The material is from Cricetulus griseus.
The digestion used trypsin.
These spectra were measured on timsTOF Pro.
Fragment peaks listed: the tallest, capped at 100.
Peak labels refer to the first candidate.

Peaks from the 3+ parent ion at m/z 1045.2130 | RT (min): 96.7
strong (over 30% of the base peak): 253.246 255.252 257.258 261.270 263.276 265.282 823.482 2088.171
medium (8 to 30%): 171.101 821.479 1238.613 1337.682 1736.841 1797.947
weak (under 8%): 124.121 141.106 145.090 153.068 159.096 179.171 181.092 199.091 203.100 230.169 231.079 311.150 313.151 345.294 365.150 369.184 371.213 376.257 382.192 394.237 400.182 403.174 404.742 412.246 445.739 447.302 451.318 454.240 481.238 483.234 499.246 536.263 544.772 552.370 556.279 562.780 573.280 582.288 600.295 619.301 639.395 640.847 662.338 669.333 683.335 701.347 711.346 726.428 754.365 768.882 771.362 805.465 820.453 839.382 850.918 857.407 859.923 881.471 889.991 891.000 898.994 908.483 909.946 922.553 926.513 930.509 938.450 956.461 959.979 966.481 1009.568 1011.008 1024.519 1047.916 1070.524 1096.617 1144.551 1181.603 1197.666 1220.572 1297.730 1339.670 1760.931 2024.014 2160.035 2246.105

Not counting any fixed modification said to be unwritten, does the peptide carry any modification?
Yes. Reportable: a TMTpro tag on the N-terminus, carbamidomethylation on C4 and a TMTpro tag on K26.

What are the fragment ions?
823.482 y5+, 1238.613 b10+, 1736.841 b15+, 1337.682 b11+, 1009.568 y7+, 313.151 internal PTN, 412.246 y5++, 552.370 y2+, 898.994 y15++, 1096.617 y8+, 908.483 b6+, 1220.572 b10-H2O+, 922.553 y6+, 400.182 internal PTNS, 639.395 y3+, 1197.666 y9+, 600.295 internal PTNSVT, 726.428 y4+, 451.318 y1+, 805.465 y5-H2O+, 640.847 y10-H2O++, 889.991 y15-H2O++, 376.257 b1+

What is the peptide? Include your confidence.
(tmtpro)-AATC(cam)LSTDGGVPTNSVTTSSVPSSTK(tmtpro)
Chance of being right: 0.99
Runners-up: none in contention